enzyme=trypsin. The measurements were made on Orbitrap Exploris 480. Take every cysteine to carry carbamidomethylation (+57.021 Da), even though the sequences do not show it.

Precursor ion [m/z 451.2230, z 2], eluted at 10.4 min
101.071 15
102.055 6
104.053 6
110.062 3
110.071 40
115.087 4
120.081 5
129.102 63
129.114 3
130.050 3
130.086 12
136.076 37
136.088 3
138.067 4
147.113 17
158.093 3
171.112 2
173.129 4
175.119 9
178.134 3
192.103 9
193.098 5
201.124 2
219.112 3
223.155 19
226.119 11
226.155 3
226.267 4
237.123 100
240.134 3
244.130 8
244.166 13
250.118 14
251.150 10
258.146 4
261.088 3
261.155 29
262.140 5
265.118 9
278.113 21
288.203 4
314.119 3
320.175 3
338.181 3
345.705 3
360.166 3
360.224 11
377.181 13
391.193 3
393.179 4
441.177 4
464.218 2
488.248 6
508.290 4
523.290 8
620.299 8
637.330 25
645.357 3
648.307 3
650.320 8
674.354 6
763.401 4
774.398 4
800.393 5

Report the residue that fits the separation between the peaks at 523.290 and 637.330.
For a gap of 114.040, the match is asparagine (N), with residue mass 114.043.

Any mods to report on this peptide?
No reportable modification.

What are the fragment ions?
147.113 y1
261.155 y2
360.224 y3
523.290 y4
637.330 y5
800.393 y6
265.118 b2
129.102 y1-H2O
130.086 y1-NH3
244.130 y2-NH3
620.299 y5-NH3
237.123 a2
250.118 internal YN-CO
278.113 internal YN
377.181 internal NYV
441.177 internal YNY
136.076 imm(Y)

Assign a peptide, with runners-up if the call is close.
TYNYVNK [0.99]
Likely also present: HISVAMDK, 2+, precursor 450.73. Ions: b2 251.150, y2 262.140, b3 338.181, y3 393.179, y4 464.218, b5 508.290, y6 650.320, y7 763.401